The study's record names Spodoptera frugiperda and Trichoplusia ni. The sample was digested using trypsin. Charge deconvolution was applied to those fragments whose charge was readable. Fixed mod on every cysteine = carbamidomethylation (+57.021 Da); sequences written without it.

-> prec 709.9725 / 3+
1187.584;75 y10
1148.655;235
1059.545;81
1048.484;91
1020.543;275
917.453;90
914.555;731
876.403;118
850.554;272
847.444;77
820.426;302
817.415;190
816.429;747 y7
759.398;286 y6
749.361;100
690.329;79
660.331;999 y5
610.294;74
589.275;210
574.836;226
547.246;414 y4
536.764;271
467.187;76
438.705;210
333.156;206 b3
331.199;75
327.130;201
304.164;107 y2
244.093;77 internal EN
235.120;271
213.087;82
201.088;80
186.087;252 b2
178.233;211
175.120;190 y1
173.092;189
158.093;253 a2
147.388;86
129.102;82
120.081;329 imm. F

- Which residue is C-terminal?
  R, that is, arginine.

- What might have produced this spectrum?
  NAFGCFDEENQGVINEER
How sure: confident
Alternatives: none

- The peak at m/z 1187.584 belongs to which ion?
  m/z 1187.584 is identified as y10, representing the last 10 residues (ENQGVINEER), charge 1+.

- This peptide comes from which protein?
  Myosin regulatory light chain sqh (LOC118274584, A0A2H1W6X1, Spodoptera frugiperda), residues 107 to 124.